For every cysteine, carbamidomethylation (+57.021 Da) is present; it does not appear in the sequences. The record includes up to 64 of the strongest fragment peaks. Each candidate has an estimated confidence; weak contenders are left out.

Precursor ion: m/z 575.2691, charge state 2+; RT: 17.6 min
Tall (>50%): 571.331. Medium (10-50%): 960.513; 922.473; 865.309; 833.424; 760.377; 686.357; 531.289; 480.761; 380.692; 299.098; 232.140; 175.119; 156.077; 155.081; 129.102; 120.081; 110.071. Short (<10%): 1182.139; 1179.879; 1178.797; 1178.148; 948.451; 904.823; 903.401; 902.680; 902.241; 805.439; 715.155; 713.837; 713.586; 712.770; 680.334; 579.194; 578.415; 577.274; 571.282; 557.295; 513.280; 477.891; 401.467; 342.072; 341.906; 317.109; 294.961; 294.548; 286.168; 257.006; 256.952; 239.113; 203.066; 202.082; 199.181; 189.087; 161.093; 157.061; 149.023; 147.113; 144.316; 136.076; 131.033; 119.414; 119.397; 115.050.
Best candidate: GGSDFDPK(gg)GR
Estimated confidence: 0.99
Alternatives: none in contention
Formula: C47H72N16O18 | Monoisotopic mass: 1148.5210 Da | Backbone bonds with an ion: 7 of 9 | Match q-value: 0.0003 | Source protein: Glutamate dehydrogenase (gdhA, C6EVR5) | Residues: 113-122 | Organism: Phaffia rhodozyma | Observed mass: 1148.524 Da | Order not fixed by the main ion series: P7-K8
Assigned peaks:
mz,ion
571.331,y4
686.357,y5
175.119,y1
833.424,y6
120.081,F immonium
299.098,b4-H2O
232.140,y2
202.082,b3
317.109,b4
115.050,b2
948.451,y7

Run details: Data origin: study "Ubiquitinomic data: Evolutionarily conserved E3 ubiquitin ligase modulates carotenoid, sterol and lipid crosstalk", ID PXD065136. The sample derives from Phaffia rhodozyma. Sample conditions: strain: CBS 6938; material: cells; time: 12 h culture; extract: K-ε-GG ubiquitin remnant peptide enrichment. Enzymatic digestion was performed using trypsin. Setup: Q Exactive HF-X, HCD.